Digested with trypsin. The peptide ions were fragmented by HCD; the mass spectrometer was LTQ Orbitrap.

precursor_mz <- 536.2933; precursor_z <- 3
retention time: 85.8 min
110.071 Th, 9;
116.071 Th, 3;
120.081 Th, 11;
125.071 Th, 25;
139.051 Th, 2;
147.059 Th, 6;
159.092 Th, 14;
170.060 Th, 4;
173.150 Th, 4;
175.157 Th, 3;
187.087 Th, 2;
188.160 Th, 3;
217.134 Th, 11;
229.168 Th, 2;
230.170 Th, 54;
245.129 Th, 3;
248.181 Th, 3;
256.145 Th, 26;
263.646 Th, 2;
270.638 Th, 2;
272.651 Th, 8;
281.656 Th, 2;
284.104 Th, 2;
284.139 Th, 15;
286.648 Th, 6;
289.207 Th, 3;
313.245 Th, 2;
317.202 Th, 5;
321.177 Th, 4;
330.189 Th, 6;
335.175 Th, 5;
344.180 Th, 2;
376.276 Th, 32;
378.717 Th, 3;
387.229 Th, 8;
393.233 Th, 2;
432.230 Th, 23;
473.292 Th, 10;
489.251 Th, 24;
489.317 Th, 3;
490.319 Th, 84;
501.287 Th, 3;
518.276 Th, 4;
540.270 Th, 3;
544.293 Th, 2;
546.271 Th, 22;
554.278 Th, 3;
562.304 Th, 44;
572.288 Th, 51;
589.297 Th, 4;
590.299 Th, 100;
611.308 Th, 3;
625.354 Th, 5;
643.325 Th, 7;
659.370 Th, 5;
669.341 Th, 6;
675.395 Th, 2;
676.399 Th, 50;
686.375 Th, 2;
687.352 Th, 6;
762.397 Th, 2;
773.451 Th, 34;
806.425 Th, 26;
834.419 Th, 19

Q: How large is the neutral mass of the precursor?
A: M = (m/z − 1.00728) × 3 = 1605.858 Da.

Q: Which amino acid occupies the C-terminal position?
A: Lysine [K].

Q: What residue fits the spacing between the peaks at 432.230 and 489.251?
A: Delta = 57.021; match: glycine (G) (residue mass 57.021).

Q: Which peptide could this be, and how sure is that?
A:
#1 [TMT6plex]-SDGTPFPWNK[TMT6plex] | high, 99%

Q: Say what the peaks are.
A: 590.299 is b4+; 490.319 is y2+; 230.170 is whole tag; 572.288 is b4-H2O+; 676.399 is y3+; 562.304 is a4+; 773.451 is y4+; 376.276 is y1+; 806.425 is a6+; 256.145 is int(PW-CO); 489.251 is b3+; 432.230 is b2+; 834.419 is b6+; 284.139 is int(PW); 159.092 is Imm-W; 217.134 is int(PF-CO); 120.081 is Imm-F; 473.292 is y2-NH3+; 387.229 is y4++; 330.189 is y3-NH3++; 669.341 is b5-H2O+; 687.352 is b5+; 317.202 is b1+; 659.370 is y3-NH3+; 378.717 is y4-NH3++; 245.129 is int(PF); 289.207 is a1+

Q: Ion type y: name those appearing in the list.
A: y1, y2, y3 and y4.

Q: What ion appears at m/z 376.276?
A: m/z 376.276 is assigned as y1+, that is, the last residue (K), charge 1+.

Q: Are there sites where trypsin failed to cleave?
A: The peptide contains none.